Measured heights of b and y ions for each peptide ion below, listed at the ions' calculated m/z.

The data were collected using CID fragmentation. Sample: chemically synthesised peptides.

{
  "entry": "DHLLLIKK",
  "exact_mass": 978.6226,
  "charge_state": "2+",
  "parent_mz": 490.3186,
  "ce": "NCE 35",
  "ms2": [[147.1128, 6, "y1"], [240.1343, 1, "b4^2"], [251.1916, 3, "y4^2"], [253.0931, 41, "b2"], [275.2078, 7, "y2"], [296.6763, 1, "b5^2"], [353.2183, 1, "b6^2"], [364.2756, 1, "y6^2"], [366.1772, 26, "b3"], [388.2918, 5, "y3"], [417.2658, 2, "b7^2"], [432.8051, 100, "y7^2"], [479.2613, 11, "b4"], [501.3759, 9, "y4"], [592.3453, 21, "b5"], [614.4600, 34, "y5"], [705.4294, 32, "b6"], [727.5440, 47, "y6"], [833.5244, 10, "b7"]]
}

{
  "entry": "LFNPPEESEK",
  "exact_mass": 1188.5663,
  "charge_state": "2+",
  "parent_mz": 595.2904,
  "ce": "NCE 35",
  "ms2": [[261.1598, 18, "b2"], [276.1554, 1, "y2"], [311.1400, 1, "y5^2"], [359.6663, 3, "y6^2"], [363.1874, 1, "y3"], [375.2027, 26, "b3"], [408.1927, 7, "y7^2"], [465.2142, 62, "y8^2"], [472.2554, 1, "b4"], [492.2300, 1, "y4"], [538.7484, 6, "y9^2"], [569.3082, 1, "b5"], [621.2726, 1, "y5"], [698.3508, 1, "b6"], [718.3254, 9, "y6"], [815.3781, 100, "y7"], [827.3934, 1, "b7"], [914.4254, 1, "b8"], [929.4211, 61, "y8"], [1043.4680, 1, "b9"], [1076.4895, 1, "y9"]]
}

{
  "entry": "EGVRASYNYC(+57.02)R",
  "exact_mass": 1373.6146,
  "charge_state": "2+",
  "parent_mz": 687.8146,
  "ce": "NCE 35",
  "ms2": [[257.1426, 1, "b5^2"], [286.1397, 1, "b3"], [335.1496, 2, "y2"], [382.1903, 1, "b7^2"], [388.1632, 1, "y5^2"], [439.2118, 1, "b8^2"], [442.2408, 3, "b4"], [467.1978, 1, "y7^2"], [498.2129, 3, "y3"], [513.2780, 1, "b5"], [520.7434, 1, "b9^2"], [545.2484, 2, "y8^2"], [594.7826, 1, "y9^2"], [600.3100, 1, "b6"], [612.2559, 4, "y4"], [623.2933, 100, "y10^2"], [763.3734, 2, "b7"], [775.3192, 5, "y5"], [862.3512, 12, "y6"], [877.4163, 6, "b8"], [933.3883, 17, "y7"], [1040.4796, 6, "b9"], [1089.4894, 1, "y8"], [1188.5579, 1, "y9"], [1200.5103, 5, "b10"], [1245.5793, 1, "y10"]]
}